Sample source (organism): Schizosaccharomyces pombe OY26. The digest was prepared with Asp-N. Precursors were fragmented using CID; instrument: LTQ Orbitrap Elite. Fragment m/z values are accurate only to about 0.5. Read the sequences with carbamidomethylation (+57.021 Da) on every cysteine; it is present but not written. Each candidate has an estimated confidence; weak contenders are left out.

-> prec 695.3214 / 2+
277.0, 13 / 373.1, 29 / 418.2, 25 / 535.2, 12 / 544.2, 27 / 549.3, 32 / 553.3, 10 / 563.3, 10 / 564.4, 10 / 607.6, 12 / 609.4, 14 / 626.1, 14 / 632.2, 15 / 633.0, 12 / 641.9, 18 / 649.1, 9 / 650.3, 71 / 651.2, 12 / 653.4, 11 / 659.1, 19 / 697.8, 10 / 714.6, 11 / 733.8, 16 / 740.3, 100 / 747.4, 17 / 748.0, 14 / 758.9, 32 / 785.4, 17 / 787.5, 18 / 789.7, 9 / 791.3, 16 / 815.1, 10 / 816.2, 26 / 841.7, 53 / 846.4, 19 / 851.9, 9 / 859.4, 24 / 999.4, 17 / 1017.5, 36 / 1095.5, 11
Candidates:
- (+26)-DYLMTPVGNPEGA | 90%
Modifications: an acetaldehyde adduct on the N-terminus
Monoisotopic mass: 1388.6282 Da
Mass error: +0.0 ppm
Cleavages seen: 6 of 12
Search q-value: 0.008
Source protein: Fructose-bisphosphate aldolase (fba1, P36580)
Residues: 308-320
Order not fixed by the main ion series: D1-L3, G8-N9, P10-A13
Explained peaks: 373.1 (y4); 544.2 (y6 +GN); 740.3 (y8 +PV); 841.7 (y9 +T); 418.2 (b3 +(+26)-DYL); 549.3 (b4 +M); 650.3 (b5 +T); 747.4 (b6 +P); 846.4 (b7 +V); 1017.5 (b9 +GN); 632.2 (b5-H2O); 999.4 (b9-H2O); 651.2 (b5 isotope)